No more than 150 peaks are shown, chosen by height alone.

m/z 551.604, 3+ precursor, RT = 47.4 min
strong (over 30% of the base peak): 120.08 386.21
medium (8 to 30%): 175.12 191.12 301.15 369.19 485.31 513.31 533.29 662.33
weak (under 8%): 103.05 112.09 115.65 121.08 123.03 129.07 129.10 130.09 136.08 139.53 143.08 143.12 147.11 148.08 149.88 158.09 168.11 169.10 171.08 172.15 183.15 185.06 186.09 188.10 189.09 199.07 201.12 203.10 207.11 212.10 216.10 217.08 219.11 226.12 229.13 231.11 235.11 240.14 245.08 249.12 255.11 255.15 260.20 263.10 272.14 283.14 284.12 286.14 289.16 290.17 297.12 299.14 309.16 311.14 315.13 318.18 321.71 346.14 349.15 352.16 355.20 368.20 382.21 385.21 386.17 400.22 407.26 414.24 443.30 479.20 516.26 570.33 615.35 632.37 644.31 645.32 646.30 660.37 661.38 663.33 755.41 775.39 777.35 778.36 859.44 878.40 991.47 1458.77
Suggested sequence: KGDIVFDTDEFPNR
ID confidence: very high
Lower-ranked matches: n/a
PTMs: none
Formula: C73H109N19O25
Calculated monoisotopic mass: 1651.7842 Da
Matched intensity: 78%
Bond coverage: 11 of 13
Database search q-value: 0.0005
Marked peaks:
immonium F 120.08
y3 386.21
y4 533.29
y5 662.33
y1 175.12
b5 513.31
y3-NH3 369.19
a5 485.31
b3 301.15
b7 775.39
b4 414.24
y6 777.35
internal FD 263.10
internal DT 217.08
y2 289.16
b9 991.47
b3-H2O 283.14
internal DE 245.08
internal PN 212.10
internal DT-H2O 199.07
y2-NH3 272.14
internal GDI 286.14
y5-H2O 644.31
b6 660.37
y1-NH3 158.09
y4-NH3 516.26
y7 878.40
immonium F+i 121.08
internal DT-CO 189.09
a6 632.37
internal GDIV 385.21
y3-H2O 368.20
y5+i 663.33
y5-H2O+i 645.32
b3-NH3 284.12
b6+i 661.38
immonium R-NH3 112.09
internal FD-CO 235.11
b2-NH3 169.10
b2-H2O 168.11
y2+i 290.17

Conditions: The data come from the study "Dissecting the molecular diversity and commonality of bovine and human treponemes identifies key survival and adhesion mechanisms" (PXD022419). Sample details: material: cell pellet. Proteins were proteolysed with trypsin. Measurements were performed with Q Exactive as the instrument.